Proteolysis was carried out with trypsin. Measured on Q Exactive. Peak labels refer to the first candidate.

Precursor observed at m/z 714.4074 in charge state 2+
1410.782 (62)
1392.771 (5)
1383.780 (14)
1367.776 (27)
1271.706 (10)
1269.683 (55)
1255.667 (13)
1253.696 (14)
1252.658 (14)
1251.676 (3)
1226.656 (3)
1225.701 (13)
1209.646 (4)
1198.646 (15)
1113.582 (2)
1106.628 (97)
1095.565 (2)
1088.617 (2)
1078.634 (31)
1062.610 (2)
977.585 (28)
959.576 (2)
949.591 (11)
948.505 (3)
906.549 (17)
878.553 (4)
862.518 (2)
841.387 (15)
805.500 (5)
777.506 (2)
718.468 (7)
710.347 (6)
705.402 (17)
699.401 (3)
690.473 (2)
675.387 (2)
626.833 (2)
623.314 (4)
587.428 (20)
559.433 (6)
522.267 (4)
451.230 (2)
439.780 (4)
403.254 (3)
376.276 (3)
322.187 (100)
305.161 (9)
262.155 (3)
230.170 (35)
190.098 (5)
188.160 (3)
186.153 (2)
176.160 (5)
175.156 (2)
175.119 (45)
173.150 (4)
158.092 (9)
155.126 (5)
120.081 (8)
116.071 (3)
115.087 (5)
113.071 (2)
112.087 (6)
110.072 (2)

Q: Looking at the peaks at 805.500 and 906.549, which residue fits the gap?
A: With a residue mass of 101.048, threonine (T) matches the gap of 101.049.

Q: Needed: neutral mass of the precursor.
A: 1426.800 Da, calculated as (m/z − 1.00728) × 2.

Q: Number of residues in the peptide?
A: It contains 8 residues.

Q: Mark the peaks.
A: y2 322.187 | b6 1106.628 | y1 175.119 | intact tag 230.170 | a6 1078.634 | b5 977.585 | b1 587.428 | precursor-H2O^2 705.402 | b4 906.549 | y7 841.387 | b7 1253.696 | a7 1225.701 | a5 949.591 | y2-NH3 305.161 | y1-NH3 158.092 | immonium F 120.081 | b2 718.468 | y6 710.347 | a1 559.433 | immonium R-NH3 112.087 | b3 805.500 | y5 623.314 | y4 522.267 | a4 878.553 | a2 690.473 | y3 451.230 | a3 777.506 | b5-H2O 959.576 | b6-H2O 1088.617

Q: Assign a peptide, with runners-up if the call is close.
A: {"(+229.16)-K(+229.16)MSTAEFR": "99%"}